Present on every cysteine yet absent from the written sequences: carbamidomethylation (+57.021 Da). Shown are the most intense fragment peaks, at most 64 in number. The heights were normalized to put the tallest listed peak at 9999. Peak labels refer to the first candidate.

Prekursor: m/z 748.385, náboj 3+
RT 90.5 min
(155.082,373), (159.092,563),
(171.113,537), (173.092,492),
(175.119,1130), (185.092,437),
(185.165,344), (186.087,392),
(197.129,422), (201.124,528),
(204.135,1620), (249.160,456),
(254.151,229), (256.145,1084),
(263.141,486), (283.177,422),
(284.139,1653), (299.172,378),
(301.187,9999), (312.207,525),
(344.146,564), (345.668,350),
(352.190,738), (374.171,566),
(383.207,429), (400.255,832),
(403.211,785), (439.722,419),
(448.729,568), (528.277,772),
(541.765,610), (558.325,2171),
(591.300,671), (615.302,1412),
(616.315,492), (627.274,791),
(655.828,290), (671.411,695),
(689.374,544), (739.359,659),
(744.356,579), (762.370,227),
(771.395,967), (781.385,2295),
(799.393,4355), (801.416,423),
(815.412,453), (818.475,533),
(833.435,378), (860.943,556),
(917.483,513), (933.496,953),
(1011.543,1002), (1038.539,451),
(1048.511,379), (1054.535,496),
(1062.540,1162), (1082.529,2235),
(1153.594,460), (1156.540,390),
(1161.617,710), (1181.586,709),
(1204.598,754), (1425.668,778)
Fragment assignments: 301.187 y3; 799.393 b7; 781.385 b7-H2O; 1082.529 b9; 558.325 y6; 284.139 internal PW; 204.135 y2; 615.302 b5; 1062.540 y10; 256.145 internal PW-CO; 771.395 a7; 933.496 y9; 400.255 y4; 627.274 internal PWVED; 1425.668 b12; 528.277 b4; 1161.617 y11; 1181.586 b10; 671.411 y7; 591.300 b10++; 541.765 b9++; 448.729 b8++; 344.146 internal VED; 159.092 imm. W; 171.113 internal LG; 818.475 y8; 201.124 internal TV; 1054.535 a9; 1153.594 a10; 185.092 internal SP; 383.207 internal PWV; 283.177 y3-H2O; 197.129 internal VP; 439.722 b8-H2O++; 155.082 internal PG; 655.828 b11++; 254.151 internal VPG
Possible peptides:
  RLEESPSPWVEDFLGTVPGK, probability 0.99
Elemental formula: C102H155N25O32
Monoisotopic mass: 2242.1270 Da
Matched intensity: 75%
From protein: Carboxylate--amine ligase (MXAN_2939, Q1D874)
Residues: 252-271
Organism: Myxococcus xanthus
Neutral mass: 2242.133 Da
Stretches of unproven order: R1-E4, P6-S7, G15-T16, G19-K20

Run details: The sample comes from Myxococcus xanthus DK 1622. Sample details: strain: DK1622 derivative. Protein cleavage by trypsin. Instrument for these spectra: Q Exactive.